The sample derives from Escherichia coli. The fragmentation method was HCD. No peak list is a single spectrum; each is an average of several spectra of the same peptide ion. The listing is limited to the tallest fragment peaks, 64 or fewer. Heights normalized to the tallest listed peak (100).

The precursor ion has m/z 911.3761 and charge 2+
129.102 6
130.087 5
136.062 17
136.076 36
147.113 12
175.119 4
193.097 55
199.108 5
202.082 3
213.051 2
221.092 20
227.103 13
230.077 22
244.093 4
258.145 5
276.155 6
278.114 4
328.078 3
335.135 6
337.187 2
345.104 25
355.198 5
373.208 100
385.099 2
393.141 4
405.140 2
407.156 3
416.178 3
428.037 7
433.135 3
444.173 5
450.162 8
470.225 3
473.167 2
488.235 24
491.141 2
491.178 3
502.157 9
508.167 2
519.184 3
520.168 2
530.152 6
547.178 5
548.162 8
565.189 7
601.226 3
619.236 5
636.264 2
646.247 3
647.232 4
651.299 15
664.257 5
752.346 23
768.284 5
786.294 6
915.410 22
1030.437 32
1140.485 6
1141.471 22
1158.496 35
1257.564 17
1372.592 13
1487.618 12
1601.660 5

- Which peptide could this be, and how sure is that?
  GYNDDVQDYTYDPEK, probability 99%

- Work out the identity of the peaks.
  129.102 is y1-H2O, 130.087 is y1-NH3, 136.076 is Imm-Y, 147.113 is y1, 193.097 is a2, 199.108 is int(PE-CO), 202.082 is int(ND-CO), 221.092 is b2, 227.103 is int(PE), 230.077 is int(ND), 244.093 is int(QD), 258.145 is y2-H2O, 276.155 is y2, 278.114 is int(YN), 335.135 is b3, 345.104 is int(NDD), 355.198 is y3-H2O, 373.208 is y3, 393.141 is int(YND), 407.156 is int(QDY), 433.135 is b4-NH3, 444.173 is int(NDDV), 450.162 is b4, 470.225 is y4-H2O, 488.235 is y4, 508.167 is int(YNDD), 547.178 is b5-H2O, 548.162 is b5-NH3, 565.189 is b5, 636.264 is a6, 646.247 is b6-H2O, 647.232 is b6-NH3, 651.299 is y5, 664.257 is b6, 752.346 is y6, 915.410 is y7, 1030.437 is y8, 1140.485 is y9-H2O, 1141.471 is y9-NH3, 1158.496 is y9, 1257.564 is y10, 1372.592 is y11, 1487.618 is y12, 1601.660 is y13

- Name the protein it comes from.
  Dipeptide-binding protein (dppA, P23847), residues 344 to 358.

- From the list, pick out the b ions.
  b2, b3, b4, b5 and b6.

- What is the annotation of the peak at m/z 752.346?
  That peak, m/z 752.346, is y6: the last 6 residues (TYDPEK), charge 1+.